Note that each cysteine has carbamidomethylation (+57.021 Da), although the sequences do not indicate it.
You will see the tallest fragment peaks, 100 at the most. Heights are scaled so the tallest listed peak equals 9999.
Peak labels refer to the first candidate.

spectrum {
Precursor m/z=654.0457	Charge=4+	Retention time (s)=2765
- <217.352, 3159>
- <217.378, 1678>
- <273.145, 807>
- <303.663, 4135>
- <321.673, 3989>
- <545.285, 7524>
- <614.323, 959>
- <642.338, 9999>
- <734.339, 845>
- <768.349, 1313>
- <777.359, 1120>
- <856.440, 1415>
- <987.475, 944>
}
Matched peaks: y(5) (545.29) | y(5)^2+ (273.15) | y(6) (642.34) | y(6)^2+ (321.67) | b(5) (614.32) | b(7) (856.44) | b(14)^2+ (777.36) | b(14)-18^2+ (768.35)
Likeliest peptide: NRETLIEMHGNNGSMDGDPPAAMR (90%)
Elemental formula: C104H169N35O38S3 | Theoretical neutral mass: 2612.1530 Da | Error: +0.3 ppm | Intensity explained: 72% | Bonds covered: 5 of 23 | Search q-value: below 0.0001 | From protein: DNA topoisomerase 4 subunit A (parC, A0AAX1K3Q6) | Protein's organism: Streptococcus mutans | Residues whose order the peaks leave open: N1-L5, I6-E7, M8-S14, M15-D18, P20-R24

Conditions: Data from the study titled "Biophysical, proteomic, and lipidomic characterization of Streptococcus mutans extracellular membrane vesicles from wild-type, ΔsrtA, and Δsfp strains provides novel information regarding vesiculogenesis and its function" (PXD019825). The sample under study is from Streptococcus mutans serotype C. Sample conditions: material: cytoplasmic membrane; medium: Terleckyj defined medium; genotype: wild type. The proteins had been digested by trypsin. The instrument was Q Exactive HF.